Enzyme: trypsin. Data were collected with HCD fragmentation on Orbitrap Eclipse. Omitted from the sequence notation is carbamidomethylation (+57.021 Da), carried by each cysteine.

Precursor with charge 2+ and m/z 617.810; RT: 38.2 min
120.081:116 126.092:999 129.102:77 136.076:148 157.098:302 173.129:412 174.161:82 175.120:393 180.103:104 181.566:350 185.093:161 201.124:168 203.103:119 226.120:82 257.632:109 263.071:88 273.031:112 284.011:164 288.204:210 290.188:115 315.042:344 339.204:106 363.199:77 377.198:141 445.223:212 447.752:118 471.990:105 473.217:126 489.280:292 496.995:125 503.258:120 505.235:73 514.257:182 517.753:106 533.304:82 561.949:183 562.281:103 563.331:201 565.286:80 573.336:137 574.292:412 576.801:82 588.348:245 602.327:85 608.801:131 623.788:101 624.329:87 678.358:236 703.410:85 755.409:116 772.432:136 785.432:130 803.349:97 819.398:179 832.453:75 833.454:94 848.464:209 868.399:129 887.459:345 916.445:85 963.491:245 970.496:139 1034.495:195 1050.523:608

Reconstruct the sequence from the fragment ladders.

Precursor m/z 617.810 at 2+ works out to 1233.605 Da neutral mass.

Starting from water plus a proton (19.018), the y series reads from the C-terminus:
y1 175.120: +156.102 = R
y2 288.204: +113.084 = L/I
y4 563.331: +275.127 = possibly F + Q, or K + M(+15.99)
y5 678.358: +115.027 = D
y(n) 848.464: +170.106 = possibly A + V, or G + L/I
y(n) 963.491: +115.027 = D
y(n) 1050.523: +87.032 = S
Step from the last y ion to MH+: 184.09 = possibly P + S

What the steps support is <gap 184.09>SD<gap 170.106>D<gap 275.127>LR; they leave the rest open. Any L could be I.

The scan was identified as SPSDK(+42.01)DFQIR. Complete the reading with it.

SP accounts for the 184.09 gap (calc. 184.085).
K(+42.01) accounts for the 170.106 gap (calc. 170.106).
FQ accounts for the 275.127 gap (calc. 275.127).
The whole peptide comes to 1233.599 Da, against 1233.605 measured.

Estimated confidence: very strong, 99%
Annotated peaks: immonium F 120.081 | immonium K(ac)-NH3 126.092 | a2 157.098 | y1 175.120 | b2 185.093 | y2 288.204 | y4 563.331 | y9-H2O++ 565.286 | y9++ 574.292 | p-H2O++ 608.801 | y5 678.358 | y6 848.464 | y7 963.491 | y8 1050.523